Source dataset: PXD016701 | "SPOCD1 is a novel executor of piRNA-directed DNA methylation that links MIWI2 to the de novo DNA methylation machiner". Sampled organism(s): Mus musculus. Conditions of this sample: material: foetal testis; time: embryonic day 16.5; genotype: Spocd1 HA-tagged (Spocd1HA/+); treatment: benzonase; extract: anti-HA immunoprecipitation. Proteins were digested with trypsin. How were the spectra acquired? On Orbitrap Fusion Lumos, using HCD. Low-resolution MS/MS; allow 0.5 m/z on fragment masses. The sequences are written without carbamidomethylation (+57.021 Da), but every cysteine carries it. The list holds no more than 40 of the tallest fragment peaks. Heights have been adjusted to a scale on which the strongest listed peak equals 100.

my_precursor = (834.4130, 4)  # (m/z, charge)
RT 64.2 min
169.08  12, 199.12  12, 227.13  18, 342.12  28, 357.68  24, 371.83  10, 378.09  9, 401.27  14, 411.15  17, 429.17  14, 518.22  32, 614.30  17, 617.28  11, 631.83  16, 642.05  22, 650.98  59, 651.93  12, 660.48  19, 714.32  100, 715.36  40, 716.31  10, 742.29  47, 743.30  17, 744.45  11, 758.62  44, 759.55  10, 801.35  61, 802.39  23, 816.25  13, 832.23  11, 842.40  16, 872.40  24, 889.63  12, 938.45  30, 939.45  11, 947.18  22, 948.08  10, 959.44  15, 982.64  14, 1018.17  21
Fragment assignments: 518.22 y4 | 617.28 y5 | 714.32 y6 | 357.68 y6²⁺ | 801.35 y7 | 401.27 y7²⁺ | 872.40 y8 | 959.44 y9 | 650.98 y12²⁺ | 614.30 b5 | 742.29 b6 | 371.83 b6²⁺ | 938.45 b8 | 660.48 b12²⁺ | 758.62 b14²⁺ | 832.23 b15²⁺ | 889.63 b16²⁺ | 947.18 b17²⁺ | 982.64 b18²⁺ | 1018.17 b19²⁺ | 631.83 b11²⁺ or b17³⁺ | 715.36 y6 M+1 | 743.30 b6 M+1 | 802.39 y7 M+1 | 939.45 b8 M+1
Interpretation: LRQSEQPVKPVGPVM[+15.9949]DDAAPEDSASPVSQQR, confident
Modified residues: oxidation on M15
Molecular formula: C139H228N42O51S
Theoretical neutral mass: 3333.6259 Da
Mass error: -0.9 ppm
Matched intensity: 76%
Bonds covered: 16 of 30
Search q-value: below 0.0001
Precursor neutral mass: 3333.623 Da
Order taken from the database: L1-E5, P7-V8, K9-G12, P13-V14, P20-D22, S28-R31